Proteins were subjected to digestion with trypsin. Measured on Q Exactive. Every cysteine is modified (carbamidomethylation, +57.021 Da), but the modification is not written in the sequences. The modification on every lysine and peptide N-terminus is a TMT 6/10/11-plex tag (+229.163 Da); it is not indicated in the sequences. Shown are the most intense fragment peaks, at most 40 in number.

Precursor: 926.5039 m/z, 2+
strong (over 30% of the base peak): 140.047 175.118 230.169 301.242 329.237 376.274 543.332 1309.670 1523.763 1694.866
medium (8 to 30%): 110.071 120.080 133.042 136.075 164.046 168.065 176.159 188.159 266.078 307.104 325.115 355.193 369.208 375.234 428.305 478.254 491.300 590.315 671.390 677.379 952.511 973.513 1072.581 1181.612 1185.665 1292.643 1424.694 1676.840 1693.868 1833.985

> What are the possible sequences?
1. VVDQGSSAVLYESLR (very high, 99%)

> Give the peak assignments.
intact tag	230.169
b1	329.237
b3	543.332
y12	1309.670
y1	175.118
a1	301.242
y14	1523.763
y13	1424.694
Y immonium	136.075
b2	428.305
b9	1072.581
y3	375.234
b8	973.513
y11	1181.612
b10	1185.665
y12-NH3	1292.643
b4	671.390

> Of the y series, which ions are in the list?
y1, y3, y11, y12, y13 and y14.

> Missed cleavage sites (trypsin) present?
It has none.

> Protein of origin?
G-protein coupled receptors family 1 profile domain-containing protein (NEMVEDRAFT_v1g244471, A7SDA7), residues 709 to 723.

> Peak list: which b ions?
b1, b2, b3, b4, b8, b9 and b10.